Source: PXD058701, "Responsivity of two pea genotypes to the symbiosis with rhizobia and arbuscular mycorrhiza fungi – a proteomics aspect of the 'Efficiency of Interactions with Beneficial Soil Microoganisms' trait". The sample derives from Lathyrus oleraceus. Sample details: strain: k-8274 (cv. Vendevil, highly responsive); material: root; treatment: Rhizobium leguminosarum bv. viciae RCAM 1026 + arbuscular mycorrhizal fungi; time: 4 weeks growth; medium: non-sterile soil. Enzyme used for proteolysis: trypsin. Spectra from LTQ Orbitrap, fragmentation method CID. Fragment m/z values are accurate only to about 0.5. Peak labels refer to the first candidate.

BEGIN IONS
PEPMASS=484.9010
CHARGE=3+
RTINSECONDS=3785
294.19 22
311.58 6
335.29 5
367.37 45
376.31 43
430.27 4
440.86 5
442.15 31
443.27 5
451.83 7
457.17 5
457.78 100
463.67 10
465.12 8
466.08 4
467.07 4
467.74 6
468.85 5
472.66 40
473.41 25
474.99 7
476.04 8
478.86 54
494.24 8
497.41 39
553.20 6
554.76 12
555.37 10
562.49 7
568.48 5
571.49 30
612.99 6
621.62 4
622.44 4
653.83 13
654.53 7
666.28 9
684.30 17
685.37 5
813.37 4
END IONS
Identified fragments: 294.19 [y2]; 376.31 [y6^2+]; 440.86 [y7^2+]; 442.15 [y11^3+ or b4-H2O]; 478.86 [parent-H2O^3+]; 494.24 [y4]; 497.41 [y8^2+]; 554.76 [y9^2+]; 571.49 [b10-H2O^2+]; 622.44 [y5]; 684.30 [b6-H2O]; 685.37 [b6-H2O isotope]; 813.37 [b7-H2O]
ID: ESKDLEEKAEM(+15.99)K
Probability: 99%
Next best: none found
Mods: oxidation on M11; Formula: C59H101N15O25S; Calculated monoisotopic mass: 1451.6814 Da; Precursor error: -0.1 ppm; Explained intensity: 43%; Bonds covered: 7 of 11; Neutral mass: 1451.681 Da